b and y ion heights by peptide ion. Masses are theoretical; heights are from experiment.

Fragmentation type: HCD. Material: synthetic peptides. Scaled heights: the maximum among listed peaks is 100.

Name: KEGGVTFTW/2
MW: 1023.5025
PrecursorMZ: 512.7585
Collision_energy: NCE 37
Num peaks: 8
205.0972 100 y1
258.1448 9 b2
306.1448 62 y2
315.1663 14 b3
471.2562 20 b5
572.3038 22 b6
719.3723 39 b7
820.4199 10 b8

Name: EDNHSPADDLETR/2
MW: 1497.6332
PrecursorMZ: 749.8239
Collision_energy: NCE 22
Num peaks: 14
276.1666 25 y2
496.1786 26 b4
518.2933 17 y4
570.7676 19 y10++
583.2107 57 b5
627.7891 59 y11++
633.3203 23 y5
685.3026 4 y12++
819.3843 3 y7
866.3275 12 b8
916.4371 100 y8
981.3544 15 b9
1003.4691 59 y9
1223.4811 14 b11

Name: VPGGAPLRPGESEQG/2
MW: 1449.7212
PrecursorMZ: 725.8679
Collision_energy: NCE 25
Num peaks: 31
197.1284 7 b2
204.0979 6 y2
254.1499 2 b3
311.1714 3 b4
333.1405 1 y3
382.2085 21 b5
420.1725 2 y4
479.2613 1 b6
516.2853 1 b11++
535.2673 3 y10++
559.8013 1 b12++
570.7858 1 y11++
592.3453 2 b7
599.2966 1 y12++
624.3226 4 b13++
627.8073 1 y13++
676.3337 100 y14++
688.3519 15 b14++
703.2893 12 y7
748.4464 9 b8
859.3904 4 y8
902.5207 1 b10
972.4745 1 y9
1031.5632 3 b11
1069.5272 34 y10
1118.5953 1 b12
1140.5643 3 y11
1197.5858 3 y12
1247.6378 5 b13
1254.6073 16 y13
1351.6600 3 y14

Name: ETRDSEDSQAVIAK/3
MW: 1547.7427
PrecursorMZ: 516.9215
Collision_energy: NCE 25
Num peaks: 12
147.1128 83 y1
218.1499 33 y2
331.2340 38 y3
358.7187 20 y7++
430.3024 40 y4
501.3395 100 y5
581.7830 15 y11++
629.3981 21 y6
716.4301 32 y7
718.3002 29 b6
831.4570 28 y8
833.3271 20 b7

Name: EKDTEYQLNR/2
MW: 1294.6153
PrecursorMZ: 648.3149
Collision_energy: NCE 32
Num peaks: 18
175.1190 13 y1
258.1448 7 b2
289.1619 18 y2
373.1718 21 b3
402.2459 25 y3
474.2195 3 b4
530.3045 31 y4
583.7936 26 y9++
603.2620 4 b5
693.3679 68 y5
766.3254 1 b6
822.4105 36 y6
894.3840 1 b7
923.4581 52 y7
1007.4680 1 b8
1038.4851 100 y8
1121.5110 1 b9
1166.5801 1 y9

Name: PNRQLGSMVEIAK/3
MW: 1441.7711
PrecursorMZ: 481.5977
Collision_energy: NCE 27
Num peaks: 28
147.1128 47 y1
212.1030 3 b2
218.1499 25 y2
248.6350 22 b4++
280.1761 4 y5++
305.1770 24 b5++
331.2340 20 y3
333.6877 14 b6++
345.6964 6 y6++
368.2041 15 b3
377.2037 21 b7++
442.7240 21 b8++
460.2766 26 y4
492.2582 15 b9++
496.2627 17 b4
556.7795 52 b10++
559.3450 50 y5
609.3467 14 b5
613.3215 8 b11++
616.3450 24 y11++
648.8401 7 b12++
673.3665 100 y12++
690.3855 32 y6
753.4002 18 b7
777.4175 31 y7
834.4390 40 y8
884.4407 15 b8
1112.5518 14 b10

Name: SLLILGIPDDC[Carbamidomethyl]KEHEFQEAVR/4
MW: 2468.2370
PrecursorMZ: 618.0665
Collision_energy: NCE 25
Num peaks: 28
175.1190 1 y1
201.1234 44 b2
314.2074 46 b3
345.2245 1 y3
427.2915 20 b4
439.7220 1 y7++
474.2671 1 y4
478.2261 1 y11+++
516.5684 1 y12+++
540.3755 6 b5
587.2617 100 y14+++
597.3970 2 b6
602.3256 2 y5
624.9564 9 y15+++
643.9635 29 y16+++
681.6582 58 y17+++
716.8355 3 y11++
719.3529 20 y18+++
732.6929 2 b19+++
749.3940 2 y6
757.0475 16 y19+++
774.3490 3 y12++
831.8625 2 y13++
878.4366 1 y7
880.3889 81 y14++
936.9309 1 y15++
965.4416 14 y16++
1021.9836 9 y17++

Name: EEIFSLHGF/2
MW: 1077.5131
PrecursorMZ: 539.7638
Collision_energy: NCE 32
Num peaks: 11
166.0863 9 y1
223.1077 3 y2
259.0925 55 b2
360.1666 90 y3
372.1765 6 b3
410.7213 2 y7++
473.2507 17 y4
560.2827 79 y5
707.3511 100 y6
820.4352 30 y7
949.4778 3 y8

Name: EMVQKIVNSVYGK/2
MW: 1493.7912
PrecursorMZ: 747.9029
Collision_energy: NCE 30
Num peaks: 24
147.1128 27 y1
204.1343 64 y2
261.0904 75 b2
360.1588 20 b3
367.1976 89 y3
466.2660 5 y4
488.2173 21 b4
504.2979 11 y9++
515.2735 5 b9++
553.2980 22 y5
568.3271 13 y10++
616.3123 14 b5
617.8613 41 y11++
667.3409 42 y6
683.3816 22 y12++
729.3964 35 b6
766.4094 69 y7
828.4648 6 b7
879.4935 100 y8
1007.5884 59 y9
1029.5398 4 b9
1128.6082 10 b10
1135.6470 35 y10
1234.7155 15 y11

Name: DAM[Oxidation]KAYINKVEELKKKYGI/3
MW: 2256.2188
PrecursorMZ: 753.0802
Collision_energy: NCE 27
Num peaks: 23
132.1019 11 y1
187.0713 17 b2
334.1067 20 b3
352.1867 13 y3
425.2815 11 y7++
462.2017 12 b4
533.2388 17 b5
575.7999 23 b10++
603.8583 19 y10++
608.3766 24 y5
640.3212 11 b11++
704.8425 12 b12++
736.4716 15 y6
761.3845 12 b13++
781.4692 16 y13++
825.4320 13 b14++
863.0009 65 y14++
889.4795 21 b15++
898.5195 100 y15++
953.5270 25 b16++
962.5670 42 y16++
1036.0846 18 y17++
1107.6409 29 y9

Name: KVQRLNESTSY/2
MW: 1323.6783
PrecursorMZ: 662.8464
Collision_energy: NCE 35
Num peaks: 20
182.0812 100 y1
228.1707 7 b2
269.1132 91 y2
356.2292 3 b3
370.1609 8 y3
370.2323 7 b6++
434.7536 22 b7++
478.2696 32 b8++
512.3303 9 b4
528.7935 28 b9++
572.3094 18 b10++
625.4144 7 b5
739.4573 12 b6
868.4999 19 b7
955.5320 10 b8
969.4636 5 y8
1056.5796 11 b9
1097.5222 20 y9
1143.6117 4 b10
1196.5906 13 y10

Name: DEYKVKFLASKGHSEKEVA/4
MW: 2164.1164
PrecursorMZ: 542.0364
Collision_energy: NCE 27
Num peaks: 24
189.1234 8 y2
245.0768 43 b2
428.7116 5 y8++
455.7371 18 b7++
468.2490 33 y13+++
501.9367 14 b13+++
510.9473 6 y14+++
512.2791 16 b8++
536.2751 49 y10++
543.9702 9 y15+++
571.7936 80 y11++
575.3035 6 y5
586.6685 22 y16+++
616.6599 11 b16+++
628.3357 47 y12++
635.3035 11 b5
641.0229 100 y17+++
659.6741 25 b17+++
662.3356 8 y6
684.0371 5 y18+++
692.6968 9 b18+++
701.8699 24 y13++
763.3985 13 b6
910.4669 5 b7

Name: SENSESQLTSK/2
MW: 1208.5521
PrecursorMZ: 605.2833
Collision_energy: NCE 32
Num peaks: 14
147.1128 13 y1
217.0819 100 b2
234.1448 31 y2
331.1248 20 b3
335.1925 43 y3
418.1569 10 b4
448.2766 31 y4
547.1995 2 b5
576.3351 14 y5
663.3672 100 y6
792.4098 46 y7
879.4418 60 y8
993.4847 94 y9
1063.4539 2 b10

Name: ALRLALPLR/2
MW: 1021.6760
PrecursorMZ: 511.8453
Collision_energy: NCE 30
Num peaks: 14
175.1190 100 y1
185.1284 16 b2
319.7210 2 b6++
341.2296 23 b3
385.2558 25 y3
419.7847 9 y7++
424.7895 2 b8++
454.3136 2 b4
498.3398 13 y4
525.3508 10 b5
569.3770 31 y5
638.4348 65 b6
682.4610 53 y6
848.5717 72 b8